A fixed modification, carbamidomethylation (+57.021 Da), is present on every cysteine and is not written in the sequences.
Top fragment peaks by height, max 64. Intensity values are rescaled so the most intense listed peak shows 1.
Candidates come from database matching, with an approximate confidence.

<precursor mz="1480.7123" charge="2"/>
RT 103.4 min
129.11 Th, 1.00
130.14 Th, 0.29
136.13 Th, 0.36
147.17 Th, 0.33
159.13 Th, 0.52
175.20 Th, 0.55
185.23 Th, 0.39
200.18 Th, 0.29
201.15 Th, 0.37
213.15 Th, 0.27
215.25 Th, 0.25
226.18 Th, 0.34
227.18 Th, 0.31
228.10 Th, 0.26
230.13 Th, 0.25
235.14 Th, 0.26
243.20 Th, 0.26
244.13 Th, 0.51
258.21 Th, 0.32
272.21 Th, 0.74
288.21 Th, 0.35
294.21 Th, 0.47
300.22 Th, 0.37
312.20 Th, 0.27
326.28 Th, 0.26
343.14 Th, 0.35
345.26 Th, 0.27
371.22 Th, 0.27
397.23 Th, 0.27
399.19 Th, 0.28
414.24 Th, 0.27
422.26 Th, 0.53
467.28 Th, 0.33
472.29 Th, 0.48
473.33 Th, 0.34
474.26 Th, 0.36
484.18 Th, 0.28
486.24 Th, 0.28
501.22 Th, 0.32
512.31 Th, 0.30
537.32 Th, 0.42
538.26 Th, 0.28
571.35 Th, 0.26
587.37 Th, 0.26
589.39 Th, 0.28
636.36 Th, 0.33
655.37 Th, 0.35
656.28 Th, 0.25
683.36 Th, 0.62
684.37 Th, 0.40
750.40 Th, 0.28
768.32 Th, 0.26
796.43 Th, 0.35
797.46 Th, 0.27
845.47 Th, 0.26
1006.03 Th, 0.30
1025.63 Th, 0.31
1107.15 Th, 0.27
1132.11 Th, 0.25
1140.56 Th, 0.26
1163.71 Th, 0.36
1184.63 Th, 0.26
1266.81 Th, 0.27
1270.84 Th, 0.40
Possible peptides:
#1 ATSGDNHLGGDDWDDRIVTWLVDKFK (prob. 90%)
Elemental formula: C131H194N36O43
Monoisotopic mass: 2959.4100 Da
Precursor mass error: -0.0 ppm
Bond coverage: 8 of 25
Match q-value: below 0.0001
Source protein: Chaperone protein DnaK (dnaK, A0QQC8)
Location: 192-217
Observed mass: 2959.410 Da
Order not shown by the fragments: A1-H7, G9-D12, W13-L21
Marked peaks: 129.11 y1-H2O; 147.17 y1; 159.13 imm. W; 294.21 y2; 414.24 b5-H2O; 422.26 y3; 537.32 y4; 636.36 y5; 683.36 b7; 768.32 a8; 796.43 b8; 1140.56 b12

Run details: In terms of species, the sample is from Mycolicibacterium smegmatis. Recorded for this sample: material: whole cells; medium: Middlebrook 7H9; time: mid-exponential phase (OD600 0.8); genotype: wild type. Proteolysis was carried out with trypsin. MS/MS acquired on Orbitrap Fusion. MS2 resolution: low (0.5 m/z tolerance).